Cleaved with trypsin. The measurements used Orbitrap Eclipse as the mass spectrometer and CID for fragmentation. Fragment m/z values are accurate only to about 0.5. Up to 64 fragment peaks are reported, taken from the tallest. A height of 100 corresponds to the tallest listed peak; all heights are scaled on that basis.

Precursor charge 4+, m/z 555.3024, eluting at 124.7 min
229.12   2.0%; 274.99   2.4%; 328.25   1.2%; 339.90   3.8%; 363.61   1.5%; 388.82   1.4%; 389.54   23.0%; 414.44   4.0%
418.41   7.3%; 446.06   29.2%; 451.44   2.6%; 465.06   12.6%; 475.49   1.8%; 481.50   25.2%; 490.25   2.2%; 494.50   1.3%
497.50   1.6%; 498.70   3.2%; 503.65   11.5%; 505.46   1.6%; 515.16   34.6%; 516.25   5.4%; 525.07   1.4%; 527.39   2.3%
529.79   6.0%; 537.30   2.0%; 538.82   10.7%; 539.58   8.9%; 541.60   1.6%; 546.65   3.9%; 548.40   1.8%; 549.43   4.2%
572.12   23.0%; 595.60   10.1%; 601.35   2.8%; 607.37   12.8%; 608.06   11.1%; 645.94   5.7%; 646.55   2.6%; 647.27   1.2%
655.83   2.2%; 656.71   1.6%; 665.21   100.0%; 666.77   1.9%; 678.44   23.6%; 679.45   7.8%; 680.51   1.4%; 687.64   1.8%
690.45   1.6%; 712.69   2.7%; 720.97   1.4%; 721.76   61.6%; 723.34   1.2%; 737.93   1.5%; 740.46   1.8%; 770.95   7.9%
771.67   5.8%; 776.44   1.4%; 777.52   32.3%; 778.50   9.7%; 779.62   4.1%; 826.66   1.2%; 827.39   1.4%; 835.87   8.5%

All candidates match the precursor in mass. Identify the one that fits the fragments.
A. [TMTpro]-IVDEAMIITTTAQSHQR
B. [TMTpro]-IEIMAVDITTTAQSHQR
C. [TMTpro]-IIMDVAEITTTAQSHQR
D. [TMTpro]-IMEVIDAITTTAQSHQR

D, [TMTpro]-IMEVIDAITTTAQSHQR. Matched b and y ions: 12 for A, 13 for B, 15 for C and 20 for D.

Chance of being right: 0.99
Peak identities:
389.54 → b4++
414.44 → y7++
418.41 → b1+
446.06 → b5++
465.06 → y8++
481.50 → y13+++
515.16 → y9++
527.39 → y4+
538.82 → b7++
549.43 → b2+
572.12 → y10++
595.60 → b8++
607.37 → y11++
645.94 → b9++
665.21 → y12++
678.44 → b3+
679.45 → b3+ isotope
721.76 → y13++
770.95 → y14++
777.52 → b4+
778.50 → b4+ isotope
835.87 → y15++